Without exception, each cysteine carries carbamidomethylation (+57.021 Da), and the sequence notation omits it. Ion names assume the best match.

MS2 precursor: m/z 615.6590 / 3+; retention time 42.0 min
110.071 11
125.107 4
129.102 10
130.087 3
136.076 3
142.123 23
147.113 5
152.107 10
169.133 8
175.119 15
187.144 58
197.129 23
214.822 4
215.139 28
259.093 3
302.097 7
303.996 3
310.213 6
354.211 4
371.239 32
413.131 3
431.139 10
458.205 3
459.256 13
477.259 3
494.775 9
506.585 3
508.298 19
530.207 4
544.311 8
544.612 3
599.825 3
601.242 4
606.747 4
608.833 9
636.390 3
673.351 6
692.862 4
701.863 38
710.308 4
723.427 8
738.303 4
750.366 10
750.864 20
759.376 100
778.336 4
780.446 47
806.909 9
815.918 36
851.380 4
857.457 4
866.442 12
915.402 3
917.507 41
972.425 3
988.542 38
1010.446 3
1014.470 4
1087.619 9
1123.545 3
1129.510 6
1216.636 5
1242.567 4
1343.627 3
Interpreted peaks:
y1: 175.119
y3: 371.239
y4: 508.298
y5: 636.390
y6: 723.427
y7: 780.446
y8: 917.507
y8^2+: 459.256
y9: 988.542
y9^2+: 494.775
y10: 1087.619
y10^2+: 544.311
y11^2+: 608.833
y12^2+: 673.351
y13^2+: 701.863
y14^2+: 759.376
y14^3+: 506.585
y15^2+: 815.918
y16^2+: 866.442
b2: 215.139
y3-NH3: 354.211
y11-H2O^2+: 599.825
y13-H2O^2+: 692.862
y14-H2O^2+: 750.366
y14-NH3^2+: 750.864
y15-H2O^2+: 806.909
b2-H2O: 197.129
b3-H2O: 310.213
a2: 187.144
int. EE: 259.093
int. N[Deamidated]GE: 302.097
int. N[Deamidated]GEE: 431.139
imm(H): 110.071
Proposed peptides:
1) LTLN[Deamidated]GEEVAHGSKHPVR (very strong, 99%)
Formula: C79H129N25O26
Mass error: +0.6 ppm
Intensity explained: 81%
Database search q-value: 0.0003
Protein match: Uncharacterized protein (HCBAA847_0965, A0AAI8QGZ6)
Location: 334-350
Neutral mass: 1843.955 Da

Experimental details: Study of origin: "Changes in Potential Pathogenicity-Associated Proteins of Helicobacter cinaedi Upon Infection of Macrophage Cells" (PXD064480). The material is from Helicobacter cinaedi CCUG 18818 = ATCC BAA-847. Conditions of this sample: strain: ATCC BAA-847. Peptides were produced with trypsin as the protease. MS instrument: Q Exactive HF.